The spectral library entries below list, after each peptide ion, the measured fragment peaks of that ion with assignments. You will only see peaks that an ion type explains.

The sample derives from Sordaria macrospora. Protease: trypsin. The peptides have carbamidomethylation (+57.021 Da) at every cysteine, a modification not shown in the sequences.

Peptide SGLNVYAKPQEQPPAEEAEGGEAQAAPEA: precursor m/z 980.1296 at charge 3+
mass=219.098;height=5 [y2] mass=226.119;height=3 [int PQ] mass=227.103;height=36 [int PE] mass=258.110;height=1 [int QE] mass=258.145;height=2 [b3]
mass=266.150;height=2 [int PPA] mass=271.140;height=2 [int AQA] mass=298.140;height=7 [y3-H2O] mass=315.130;height=2 [int AEGG] mass=316.150;height=100 [y3]
mass=355.162;height=3 [b4-NH3] mass=372.186;height=5 [b4] mass=387.188;height=8 [y4] mass=395.192;height=4 [int PPAE] mass=443.260;height=3 [a5]
mass=454.230;height=6 [b5-NH3] mass=471.258;height=9 [b5] mass=483.218;height=8 [int PQEQ] mass=524.234;height=4 [int PPAEE] mass=595.275;height=4 [int PPAEEA]
mass=617.292;height=2 [b6-NH3] mass=634.319;height=4 [b6] mass=687.344;height=2 [b7-H2O] mass=688.334;height=5 [b7-NH3] mass=705.355;height=5 [b7]
mass=833.460;height=3 [b8] mass=1058.545;height=3 [b10] mass=1187.597;height=3 [b11] mass=1298.650;height=3 [b12-NH3] mass=1315.666;height=30 [b12]
mass=1623.717;height=3 [y17] mass=1624.710;height=3 [y17 isotope] mass=2038.950;height=3 [b19]
Chance of being right: 99%

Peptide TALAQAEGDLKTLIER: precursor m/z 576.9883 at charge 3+
mass=145.097;height=100 [a2] mass=155.081;height=5 [b2-H2O] mass=157.133;height=22 [int AL-CO] mass=173.092;height=96 [b2] mass=175.119;height=17 [y1]
mass=183.077;height=13 [int AE-H2O] mass=185.128;height=17 [int AL] mass=197.129;height=6 [int TL-H2O] mass=201.086;height=4 [int AE] mass=215.139;height=36 [int TL]
mass=225.123;height=10 [int IE-H2O] mass=243.134;height=56 [int IE] mass=268.166;height=5 [b3-H2O] mass=271.140;height=11 [int AQA] mass=286.175;height=33 [b3]
mass=304.162;height=8 [y2] mass=313.187;height=13 [int LAQ] mass=329.146;height=4 [int QAE] mass=356.219;height=4 [int LIE] mass=357.213;height=8 [b4]
mass=373.136;height=6 [int AEGD] mass=384.225;height=5 [int ALAQ] mass=417.244;height=13 [y3] mass=436.783;height=8 [y7++] mass=522.805;height=15 [y9++]
mass=530.329;height=17 [y4] mass=622.845;height=47 [y11++] mass=631.377;height=62 [y5] mass=678.363;height=33 [y12-NH3++] mass=686.874;height=26 [y12++]
mass=722.392;height=72 [y13++] mass=759.470;height=37 [y6] mass=778.935;height=45 [y14++] mass=814.449;height=5 [y15++] mass=872.555;height=44 [y7]
mass=987.584;height=13 [y8] mass=1044.602;height=73 [y9] mass=1173.647;height=65 [y10] mass=1244.680;height=72 [y11]
Chance of being right: 99%